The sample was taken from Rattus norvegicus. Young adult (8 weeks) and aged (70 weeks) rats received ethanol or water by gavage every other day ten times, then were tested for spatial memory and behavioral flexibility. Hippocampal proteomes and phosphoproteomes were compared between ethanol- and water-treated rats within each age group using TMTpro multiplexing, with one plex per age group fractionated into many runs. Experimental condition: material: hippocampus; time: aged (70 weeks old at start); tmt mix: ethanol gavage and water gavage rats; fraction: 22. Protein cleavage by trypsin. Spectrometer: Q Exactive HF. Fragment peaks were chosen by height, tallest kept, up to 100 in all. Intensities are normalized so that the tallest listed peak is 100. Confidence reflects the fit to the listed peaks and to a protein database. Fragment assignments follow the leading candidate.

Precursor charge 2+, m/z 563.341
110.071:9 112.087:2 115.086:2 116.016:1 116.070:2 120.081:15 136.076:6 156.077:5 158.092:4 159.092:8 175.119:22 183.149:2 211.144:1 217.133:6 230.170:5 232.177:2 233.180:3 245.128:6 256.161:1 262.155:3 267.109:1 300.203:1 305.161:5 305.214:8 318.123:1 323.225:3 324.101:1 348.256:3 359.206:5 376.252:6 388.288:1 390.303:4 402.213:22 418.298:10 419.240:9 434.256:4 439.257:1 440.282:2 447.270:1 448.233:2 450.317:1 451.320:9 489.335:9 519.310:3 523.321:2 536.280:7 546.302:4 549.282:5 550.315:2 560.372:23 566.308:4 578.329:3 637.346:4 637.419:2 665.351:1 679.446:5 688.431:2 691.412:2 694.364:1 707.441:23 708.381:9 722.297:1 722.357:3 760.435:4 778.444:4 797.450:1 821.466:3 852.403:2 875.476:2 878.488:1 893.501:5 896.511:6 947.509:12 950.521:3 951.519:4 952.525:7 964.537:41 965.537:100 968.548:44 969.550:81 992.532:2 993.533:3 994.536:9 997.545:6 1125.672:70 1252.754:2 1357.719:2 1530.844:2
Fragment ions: 112.087 imm. R-17, 120.081 imm. F, 158.092 y1-17, 175.119 y1, 305.161 y2-17, 305.214 tag ion, 390.303 a1, 402.213 y3-17, 418.298 b1, 419.240 y3, 489.335 b2, 549.282 y4-17, 560.372 b3, 566.308 y4, 637.346 y5, 679.446 a4, 707.441 b4, 708.381 y6, 1125.672 prec
Best hit: [TMTpro]-LAAFPFR
Probability correct: 99%
Formula: C49[13C]7H85N11[15N]2O11
Calculated monoisotopic mass: 1124.6667 Da
Intensity explained: 35%
Backbone bonds with an ion: 5 of 6
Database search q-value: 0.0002